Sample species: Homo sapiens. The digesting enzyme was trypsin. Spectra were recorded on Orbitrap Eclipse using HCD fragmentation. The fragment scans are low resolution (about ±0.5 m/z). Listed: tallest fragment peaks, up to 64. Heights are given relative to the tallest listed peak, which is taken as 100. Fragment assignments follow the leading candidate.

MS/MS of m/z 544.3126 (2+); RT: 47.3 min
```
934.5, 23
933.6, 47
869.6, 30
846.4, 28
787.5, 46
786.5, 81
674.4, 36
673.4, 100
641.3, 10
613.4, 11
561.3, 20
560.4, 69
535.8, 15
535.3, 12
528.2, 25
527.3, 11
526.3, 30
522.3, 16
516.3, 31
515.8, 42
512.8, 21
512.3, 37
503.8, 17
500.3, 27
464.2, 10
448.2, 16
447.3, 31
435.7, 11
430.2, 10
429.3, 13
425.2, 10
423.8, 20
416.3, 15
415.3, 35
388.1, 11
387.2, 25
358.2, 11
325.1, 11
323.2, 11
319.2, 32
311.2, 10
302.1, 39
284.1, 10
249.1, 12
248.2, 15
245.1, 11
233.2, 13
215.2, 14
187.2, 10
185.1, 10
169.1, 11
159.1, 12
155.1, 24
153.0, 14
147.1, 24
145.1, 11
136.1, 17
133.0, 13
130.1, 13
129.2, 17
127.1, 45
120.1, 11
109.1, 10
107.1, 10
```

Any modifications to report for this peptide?
Yes, specifically oxidation on M3.

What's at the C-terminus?
Lysine (K).

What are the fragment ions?
y1+ 147.1
y2+ 248.2
y3+ 319.2
y4+ 447.3
y5+ 560.4
y6+ 673.4
y7+ 786.5
y8+ 933.6
y9++ 515.8
b2+ 155.1
b3+ 302.1
b4+ 415.3
b5+ 528.2
b6+ 641.3
y1-H2O+ 129.2
y4-H2O+ 429.3
b3-H2O+ 284.1
a2+ 127.1
a4+ 387.2
a5+ 500.3
a6+ 613.4
p-H2O++ 535.3
y5+ isotope 561.3
y6+ isotope 674.4
y7+ isotope 787.5
y8+ isotope 934.5

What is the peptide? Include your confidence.
GPM[Oxidation]ILLQATK - 0.99